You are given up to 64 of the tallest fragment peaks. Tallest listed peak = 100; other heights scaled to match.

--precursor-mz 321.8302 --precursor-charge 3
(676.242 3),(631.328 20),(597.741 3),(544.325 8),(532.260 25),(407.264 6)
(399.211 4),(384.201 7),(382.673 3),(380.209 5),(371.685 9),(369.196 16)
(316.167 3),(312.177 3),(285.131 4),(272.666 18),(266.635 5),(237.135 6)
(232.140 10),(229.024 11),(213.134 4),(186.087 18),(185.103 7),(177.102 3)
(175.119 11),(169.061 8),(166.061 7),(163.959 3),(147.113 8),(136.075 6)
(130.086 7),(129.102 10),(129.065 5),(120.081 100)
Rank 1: FGQVYHGR, probability 0.99
Formula: C44H62N14O11; Calculated mass: 962.4722 Da; Protein: Kinase suppressor of Ras 2 (KSR2, Q6VAB6); Taxon: Homo sapiens; Neutral mass: 962.469 Da
Fragment matches:
120.081,immonium F
136.075,immonium Y
175.119,y_1
177.102,a_2
185.103,y_3^2+
186.087,internal-GQ
232.140,y_2
266.635,y_4^2+
316.167,y_5^2+
369.196,y_3
371.685,y_6-NH3^2+
532.260,y_4
631.328,y_5

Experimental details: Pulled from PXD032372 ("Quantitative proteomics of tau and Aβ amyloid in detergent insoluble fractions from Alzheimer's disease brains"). The biological material was derived from Homo sapiens. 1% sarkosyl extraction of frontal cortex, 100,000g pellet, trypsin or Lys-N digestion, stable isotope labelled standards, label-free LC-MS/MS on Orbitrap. Conditions of this sample: material: frontal cortex; clinical group: Alzheimer's disease. Digestion protease: trypsin. Acquisition details: instrument Orbitrap Eclipse, fragmentation HCD.